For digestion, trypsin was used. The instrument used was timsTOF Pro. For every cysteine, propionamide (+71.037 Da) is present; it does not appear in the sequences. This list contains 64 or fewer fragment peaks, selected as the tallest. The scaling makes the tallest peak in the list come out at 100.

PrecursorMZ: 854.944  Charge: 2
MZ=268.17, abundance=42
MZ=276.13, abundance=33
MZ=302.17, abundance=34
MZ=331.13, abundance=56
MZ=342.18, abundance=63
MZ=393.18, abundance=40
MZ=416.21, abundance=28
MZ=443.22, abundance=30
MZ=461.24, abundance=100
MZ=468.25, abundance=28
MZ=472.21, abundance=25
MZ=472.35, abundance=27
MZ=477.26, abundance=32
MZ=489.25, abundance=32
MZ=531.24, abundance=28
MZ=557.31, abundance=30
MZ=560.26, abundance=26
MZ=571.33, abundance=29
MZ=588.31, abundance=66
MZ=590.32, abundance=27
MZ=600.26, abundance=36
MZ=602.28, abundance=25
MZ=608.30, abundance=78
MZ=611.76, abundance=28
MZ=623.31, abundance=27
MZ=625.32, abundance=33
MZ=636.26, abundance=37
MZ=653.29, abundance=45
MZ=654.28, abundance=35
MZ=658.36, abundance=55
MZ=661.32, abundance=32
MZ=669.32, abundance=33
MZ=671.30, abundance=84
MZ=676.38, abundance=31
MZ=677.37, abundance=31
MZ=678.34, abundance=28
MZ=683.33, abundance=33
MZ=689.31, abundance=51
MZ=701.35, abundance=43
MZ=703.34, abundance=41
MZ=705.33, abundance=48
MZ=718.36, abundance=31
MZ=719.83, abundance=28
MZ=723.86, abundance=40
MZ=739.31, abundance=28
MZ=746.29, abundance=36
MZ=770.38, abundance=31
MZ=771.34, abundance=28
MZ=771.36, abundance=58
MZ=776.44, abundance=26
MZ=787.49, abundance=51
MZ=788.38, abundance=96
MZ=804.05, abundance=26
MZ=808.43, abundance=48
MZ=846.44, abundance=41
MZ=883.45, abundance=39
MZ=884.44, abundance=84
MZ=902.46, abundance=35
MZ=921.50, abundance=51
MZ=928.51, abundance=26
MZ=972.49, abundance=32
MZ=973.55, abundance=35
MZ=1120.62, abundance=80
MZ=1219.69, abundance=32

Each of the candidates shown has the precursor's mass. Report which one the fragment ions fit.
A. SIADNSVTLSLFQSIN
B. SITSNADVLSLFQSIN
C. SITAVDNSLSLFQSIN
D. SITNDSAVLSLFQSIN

D (SITNDSAVLSLFQSIN).

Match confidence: 99%
Annotated peaks:
y4	461.24
y5	608.30
y7	808.43
y8	921.50
b3	302.17
b4	416.21
b5	531.24
b7	689.31
b8	788.38
y4-H2O	443.22
b6-H2O	600.26
b7-H2O	671.30
b9-H2O	883.45
b9-NH3	884.44
a7	661.32
prec-NH3²⁺	846.44
int TND	331.13